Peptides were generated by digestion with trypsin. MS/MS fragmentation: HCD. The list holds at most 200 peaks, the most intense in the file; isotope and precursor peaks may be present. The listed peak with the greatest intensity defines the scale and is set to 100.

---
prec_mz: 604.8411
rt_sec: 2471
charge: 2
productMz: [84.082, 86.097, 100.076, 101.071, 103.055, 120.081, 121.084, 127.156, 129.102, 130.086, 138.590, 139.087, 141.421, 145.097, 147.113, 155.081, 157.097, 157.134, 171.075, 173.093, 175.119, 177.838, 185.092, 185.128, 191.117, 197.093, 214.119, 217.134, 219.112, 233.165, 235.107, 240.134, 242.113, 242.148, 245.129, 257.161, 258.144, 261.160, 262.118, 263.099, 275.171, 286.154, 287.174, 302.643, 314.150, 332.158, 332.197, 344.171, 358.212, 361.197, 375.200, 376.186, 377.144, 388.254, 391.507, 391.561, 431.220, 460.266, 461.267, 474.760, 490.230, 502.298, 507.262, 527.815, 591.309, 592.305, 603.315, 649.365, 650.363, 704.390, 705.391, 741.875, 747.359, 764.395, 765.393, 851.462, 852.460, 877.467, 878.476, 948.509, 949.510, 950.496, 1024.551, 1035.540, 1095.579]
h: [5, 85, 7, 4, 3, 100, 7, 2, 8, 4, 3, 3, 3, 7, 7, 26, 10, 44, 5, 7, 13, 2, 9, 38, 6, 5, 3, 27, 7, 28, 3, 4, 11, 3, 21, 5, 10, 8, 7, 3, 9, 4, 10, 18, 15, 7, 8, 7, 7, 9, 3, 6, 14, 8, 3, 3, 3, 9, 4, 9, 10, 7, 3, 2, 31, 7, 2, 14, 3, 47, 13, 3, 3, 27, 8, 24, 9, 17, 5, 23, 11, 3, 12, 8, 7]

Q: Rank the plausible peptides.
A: IAFLDFNLQK (prob. 90%)

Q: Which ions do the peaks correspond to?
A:
- imm(K-NH3), 84.08
- imm(L/I), 86.10
- imm(Q), 101.07
- imm(F), 120.08
- imm(F) isotope, 121.08
- y1-H2O, 129.10
- y1-NH3, 130.09
- y1, 147.11
- a2, 157.13
- b2, 185.13
- int(AF-CO), 191.12
- int(AF), 219.11
- int(FL-CO), 233.17
- int(LQ), 242.15
- y2-H2O, 257.16
- y2-NH3, 258.14
- int(FL), 261.16
- int(FN), 262.12
- y2, 275.17
- b3, 332.20
- int(FNL), 375.20
- int(FLD), 376.19
- int(DFN), 377.14
- y3, 388.25
- int(LDFN), 490.23
- y4, 502.30
- y5, 649.37
- y5 isotope, 650.36
- y6-NH3, 747.36
- y6, 764.40
- y6 isotope, 765.39
- y7, 877.47
- y7 isotope, 878.48
- y8, 1024.55
- y9, 1095.58
Further peaks fit a co-eluting peptide: ATSPFLMVWR/2 at m/z 604.32, with b2 173.09, y1 175.12, y2 361.20, y3 460.27, y4 591.31, y5 704.39, y6 851.46, y7 948.51, y8 1035.54